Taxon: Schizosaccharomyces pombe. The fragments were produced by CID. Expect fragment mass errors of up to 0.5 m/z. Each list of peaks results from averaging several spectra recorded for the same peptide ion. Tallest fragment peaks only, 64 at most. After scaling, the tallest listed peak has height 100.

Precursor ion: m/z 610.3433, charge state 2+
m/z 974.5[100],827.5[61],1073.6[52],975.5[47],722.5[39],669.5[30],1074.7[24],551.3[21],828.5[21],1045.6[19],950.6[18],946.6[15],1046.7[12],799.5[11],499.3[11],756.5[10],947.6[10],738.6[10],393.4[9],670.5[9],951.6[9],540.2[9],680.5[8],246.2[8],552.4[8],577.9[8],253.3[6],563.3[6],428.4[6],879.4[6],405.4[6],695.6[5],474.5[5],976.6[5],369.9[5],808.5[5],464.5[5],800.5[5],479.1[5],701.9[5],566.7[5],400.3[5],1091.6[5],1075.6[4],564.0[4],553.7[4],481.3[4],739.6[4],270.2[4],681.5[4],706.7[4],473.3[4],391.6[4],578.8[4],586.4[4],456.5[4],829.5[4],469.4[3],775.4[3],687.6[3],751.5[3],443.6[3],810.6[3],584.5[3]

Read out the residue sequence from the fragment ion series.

Precursor (2+) at m/z 610.3433: neutral mass 1218.672 Da.

y ions in order from the C-terminus, measured from water plus a proton (19.018):
y2 246.2: +227.2 = a gap, perhaps A + R, or K/Q + V, or L/I + N
y3 393.4: +147.2 = F
y4 464.5: +71.1 = A
y5 551.3: +86.8 = S
y6 680.5: +129.2 = E
y7 751.5: +71.0 = A
y8 808.5: +57.0 = G
y9 879.4: +70.9 = A
y10 950.6: +71.2 = A
Subtract the last y ion from the whole peptide (MH+): 269.1 = a gap, perhaps L/I + R

b series, reading in from the N-terminus, initial value a proton (1.007):
b2 270.2: +269.2 = a gap, perhaps L/I + R
b? 469.4: +199.2 = a gap, perhaps A + K/Q
b? 540.2: +70.8 = A
b? 669.5: +129.3 = E
b? 756.5: +87.0 = S
b? 827.5: +71.0 = A
b? 974.5: +147.0 = F
b? 1073.6: +99.1 = V
Last b -> MH+ - H2O (whole peptide): 128.1 = K/Q

These steps get as far as {269.2}AAGAESAFV(K/Q), leaving the gaps open.

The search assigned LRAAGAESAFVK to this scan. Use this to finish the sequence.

269.2: LR, 269.185 by calculation
The whole peptide comes to 1218.672 Da, against 1218.672 measured.

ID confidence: 0.99
Peaks accounted for: y(2) at 246.2, y(3) at 393.4, y(4) at 464.5, y(5) at 551.3, y(6) at 680.5, y(7) at 751.5, y(8) at 808.5, y(9) at 879.4, y(10) at 950.6, b(2) at 270.2, b(5) at 469.4, b(6) at 540.2, b(7) at 669.5, b(8) at 756.5, b(9) at 827.5, b(10) at 974.5, b(11) at 1073.6, b(2)-NH3 at 253.3, b(8)-H2O at 738.6, b(9)-NH3 at 810.6, a(9) at 799.5, a(10) at 946.6, a(11) at 1045.6, y(5) 13C at 552.4, b(7) 13C at 670.5, y(6) 13C at 681.5, b(8)-H2O 13C at 739.6, b(9) 13C at 828.5, y(10) 13C at 951.6, b(10) 13C at 975.5, b(11) 13C at 1074.7